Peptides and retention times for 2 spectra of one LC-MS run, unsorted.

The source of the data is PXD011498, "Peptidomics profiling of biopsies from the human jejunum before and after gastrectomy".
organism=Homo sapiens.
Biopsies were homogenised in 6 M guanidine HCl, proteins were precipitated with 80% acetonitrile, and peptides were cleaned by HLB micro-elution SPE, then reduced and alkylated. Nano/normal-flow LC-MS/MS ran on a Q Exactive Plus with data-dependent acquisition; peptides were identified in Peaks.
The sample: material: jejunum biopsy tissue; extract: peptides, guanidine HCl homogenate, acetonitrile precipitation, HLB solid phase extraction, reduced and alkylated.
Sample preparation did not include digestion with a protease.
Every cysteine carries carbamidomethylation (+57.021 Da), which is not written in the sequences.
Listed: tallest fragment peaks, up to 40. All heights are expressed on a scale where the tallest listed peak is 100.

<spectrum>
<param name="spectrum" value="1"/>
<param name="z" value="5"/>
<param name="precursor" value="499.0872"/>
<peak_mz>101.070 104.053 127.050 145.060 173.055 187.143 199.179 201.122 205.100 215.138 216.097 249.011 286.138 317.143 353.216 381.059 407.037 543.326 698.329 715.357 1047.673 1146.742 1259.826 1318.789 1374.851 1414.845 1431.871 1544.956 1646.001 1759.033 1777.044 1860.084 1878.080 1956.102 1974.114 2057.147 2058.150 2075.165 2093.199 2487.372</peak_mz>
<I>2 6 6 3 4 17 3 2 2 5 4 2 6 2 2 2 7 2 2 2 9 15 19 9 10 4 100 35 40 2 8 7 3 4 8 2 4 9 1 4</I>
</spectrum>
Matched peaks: 1047.673: y8, 1146.742: y9 +V, 1259.826: y10 +I, 1374.851: y11 +D, 1431.871: y12 +G, 1544.956: y13 +L, 1646.001: y14 +T, 1777.044: y15 +M, 1878.080: y16 +T, 173.055: b2 +GD, 286.138: b3 +I, 715.357: b7, 1414.845: y12-17, 1759.033: y15-18, 1860.084: y16-18, 1974.114: y17-18, 2075.165: y18-18, 698.329: b7-17, 145.060: a2, 187.143: internal-IT-28, 201.122: internal-IS, 215.138: internal-IT, 216.097: internal-TN, 317.143: internal-TNT, 104.053: immonium M
Best candidate: GDIITNTMTLGDIVFKRISKRI [near certain]
Retention time: 66.3 min

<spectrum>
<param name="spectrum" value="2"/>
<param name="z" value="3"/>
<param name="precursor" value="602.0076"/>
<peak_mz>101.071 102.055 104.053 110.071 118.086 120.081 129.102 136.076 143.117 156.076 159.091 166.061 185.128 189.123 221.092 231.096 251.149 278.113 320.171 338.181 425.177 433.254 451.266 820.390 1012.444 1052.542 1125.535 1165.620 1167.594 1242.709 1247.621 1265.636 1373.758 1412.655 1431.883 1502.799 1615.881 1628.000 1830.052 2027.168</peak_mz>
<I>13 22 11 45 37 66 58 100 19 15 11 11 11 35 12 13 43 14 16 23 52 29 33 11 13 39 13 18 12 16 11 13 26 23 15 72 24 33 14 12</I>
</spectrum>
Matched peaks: 118.086: y1 +V, 189.123: y2 +A, 251.149: b2 +IH, 338.181: b3 +S, 451.266: b4 +L, 1242.709: b12, 1373.758: b13 +M, 1502.799: b14 +E, 1615.881: b15 +L, 320.171: b3-18, 433.254: b4-18, 102.055: immonium E, 104.053: immonium M, 110.071: immonium H
Best candidate: IHSLPPEGKLGIMELAV [near certain]
Retention time: 55.5 min